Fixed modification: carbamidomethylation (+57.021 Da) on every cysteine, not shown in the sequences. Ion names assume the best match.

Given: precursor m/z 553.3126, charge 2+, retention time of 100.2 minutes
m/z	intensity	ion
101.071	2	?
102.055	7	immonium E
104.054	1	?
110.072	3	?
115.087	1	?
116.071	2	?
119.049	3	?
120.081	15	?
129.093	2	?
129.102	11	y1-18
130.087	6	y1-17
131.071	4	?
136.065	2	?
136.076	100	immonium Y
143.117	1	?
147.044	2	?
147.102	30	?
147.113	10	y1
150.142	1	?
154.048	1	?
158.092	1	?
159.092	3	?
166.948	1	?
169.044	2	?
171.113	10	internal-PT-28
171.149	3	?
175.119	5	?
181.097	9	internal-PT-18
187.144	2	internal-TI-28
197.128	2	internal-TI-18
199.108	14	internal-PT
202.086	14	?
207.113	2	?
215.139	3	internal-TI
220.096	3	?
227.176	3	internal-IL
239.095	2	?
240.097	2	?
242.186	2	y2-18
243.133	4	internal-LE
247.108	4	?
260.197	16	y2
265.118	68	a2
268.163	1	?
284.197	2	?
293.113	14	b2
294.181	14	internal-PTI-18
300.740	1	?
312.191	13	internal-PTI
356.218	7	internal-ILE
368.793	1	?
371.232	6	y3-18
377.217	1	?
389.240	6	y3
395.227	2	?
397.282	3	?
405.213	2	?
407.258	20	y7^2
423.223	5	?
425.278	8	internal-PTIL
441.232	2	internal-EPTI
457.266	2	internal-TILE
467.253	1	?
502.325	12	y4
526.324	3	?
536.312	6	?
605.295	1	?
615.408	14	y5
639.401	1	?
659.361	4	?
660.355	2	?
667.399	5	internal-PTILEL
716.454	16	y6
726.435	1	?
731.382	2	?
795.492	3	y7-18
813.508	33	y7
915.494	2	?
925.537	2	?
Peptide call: YEPTILELK [almost certain]
Elemental formula: C52H84N10O16
Monoisotopic mass: 1104.6067 Da
Backbone bonds with an ion: 7 of 8
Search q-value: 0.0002
Order taken from the database: Y1-E2

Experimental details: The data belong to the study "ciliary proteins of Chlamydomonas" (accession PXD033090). Sample from Chlamydomonas reinhardtii. Cilia isolated by pH shock deciliation and sucrose gradient; RIPA lysis, acetone precipitation, reduction/alkylation, trypsin digestion in SDC; nano-LC C18 (EASY-nLC1200) on Q Exactive HF-X, DDA top 20 HCD; label-free quantification. The sample: strain: 21gr (CC-1690, mt+); genotype: wild type; material: cilia. Digestion of the proteins employed trypsin. For these spectra the fragmentation method was HCD.